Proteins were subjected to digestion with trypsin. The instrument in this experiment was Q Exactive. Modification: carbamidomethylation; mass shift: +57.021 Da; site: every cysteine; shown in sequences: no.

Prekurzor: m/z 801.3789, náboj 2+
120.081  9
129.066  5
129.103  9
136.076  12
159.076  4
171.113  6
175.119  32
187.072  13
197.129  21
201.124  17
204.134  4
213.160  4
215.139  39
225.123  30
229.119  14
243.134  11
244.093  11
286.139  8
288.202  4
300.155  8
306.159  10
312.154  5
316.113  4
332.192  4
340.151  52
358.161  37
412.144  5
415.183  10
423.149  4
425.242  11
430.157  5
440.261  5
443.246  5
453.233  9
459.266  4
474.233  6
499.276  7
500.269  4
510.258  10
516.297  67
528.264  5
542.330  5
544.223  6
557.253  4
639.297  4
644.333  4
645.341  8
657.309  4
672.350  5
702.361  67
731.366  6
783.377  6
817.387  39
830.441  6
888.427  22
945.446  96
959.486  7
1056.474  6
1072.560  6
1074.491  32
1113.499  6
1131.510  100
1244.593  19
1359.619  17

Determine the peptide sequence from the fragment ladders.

Neutral mass 1600.743 Da (precursor m/z 801.3789, 2+).

Stepping through the y ions from the C-terminus, beginning from water plus a proton (19.018):
y1 175.119: +156.101 = R
y2 306.159: +131.040 = M
y4 516.297: +210.138 = a mass that would fit L/I + P
y5 645.341: +129.044 = E
y6 702.361: +57.020 = G
y7 817.387: +115.026 = D
y8 888.427: +71.040 = A
y9 945.446: +57.019 = G
y10 1074.491: +129.045 = E
y11 1131.510: +57.019 = G
y12 1244.593: +113.083 = L/I
y13 1359.619: +115.026 = D
Spacing between the final y ion and MH+: 242.13 = a mass that would fit E + L/I, or K + N

The b ladder begins at 1.007 (a proton) and is read from the N-terminus:
b2 243.134: +242.127 = a mass that would fit E + L/I, or K + N
b3 358.161: +115.027 = D
b5 528.264: +170.103 = a mass that would fit A + V, or G + L/I
b6 657.309: +129.045 = E

Together the steps give [gap 242.127]DLGEGADGE[gap 210.138]MR, with each open stretch written as its mass. Read L as L or I.

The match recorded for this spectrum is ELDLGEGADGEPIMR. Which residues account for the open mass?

242.127 = EL (calculated 242.127)
210.138 = PI (calculated 210.137)
Total: 1600.740 Da calculated, 1600.743 Da from the precursor.

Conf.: confident, 99%
Annotation: 175.12: y1+, 306.16: y2+, 516.30: y4+, 645.34: y5+, 702.36: y6+, 817.39: y7+, 888.43: y8+, 945.45: y9+, 1074.49: y10+, 1131.51: y11+, 1244.59: y12+, 1359.62: y13+, 243.13: b2+, 358.16: b3+, 528.26: b5+, 657.31: b6+, 1056.47: y10-H2O+, 1113.50: y11-H2O+, 557.25: y11-H2O++, 225.12: b2-H2O+, 340.15: b3-H2O+, 453.23: b4-H2O+, 510.26: b5-H2O+, 639.30: b6-H2O+, 215.14: a2+, 500.27: a5+, 129.07: int(GA), 159.08: int(GE-CO), 171.11: int(LG), 187.07: int(GE), 201.12: int(LD-CO), 229.12: int(LD), 244.09: int(GEG), 286.14: int(DLG), 300.16: int(LGE), 415.18: int(DLGE)